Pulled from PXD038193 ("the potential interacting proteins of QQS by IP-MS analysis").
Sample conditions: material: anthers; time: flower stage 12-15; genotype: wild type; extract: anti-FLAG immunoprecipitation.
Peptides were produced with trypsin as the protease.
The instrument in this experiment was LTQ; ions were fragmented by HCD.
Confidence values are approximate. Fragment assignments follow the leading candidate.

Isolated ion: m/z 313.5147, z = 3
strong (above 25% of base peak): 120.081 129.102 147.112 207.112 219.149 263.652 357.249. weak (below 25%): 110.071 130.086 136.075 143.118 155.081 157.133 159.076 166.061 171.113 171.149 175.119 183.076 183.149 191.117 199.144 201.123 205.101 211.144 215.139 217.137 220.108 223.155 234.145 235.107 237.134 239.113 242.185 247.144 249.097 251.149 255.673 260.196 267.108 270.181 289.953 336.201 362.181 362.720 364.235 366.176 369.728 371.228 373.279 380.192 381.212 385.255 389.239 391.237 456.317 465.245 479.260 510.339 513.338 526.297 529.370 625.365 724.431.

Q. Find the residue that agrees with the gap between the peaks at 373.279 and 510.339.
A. Difference 137.060, in line with histidine (H) (residue mass 137.059).

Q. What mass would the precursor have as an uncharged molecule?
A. 937.522 Da = 3 × (m/z − 1.00728).

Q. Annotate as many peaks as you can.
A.
147.112	y1 +K
260.196	y2 +L
373.279	y3 +I
510.339	y4 +H
255.673	y4++
369.728	y6++ +DI
129.102	y1-H2O
130.086	y1-NH3
242.185	y2-H2O
183.076	b2-H2O
110.071	imm. H

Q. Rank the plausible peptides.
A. EADIHILK
Probability: 98%

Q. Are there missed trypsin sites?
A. There are none.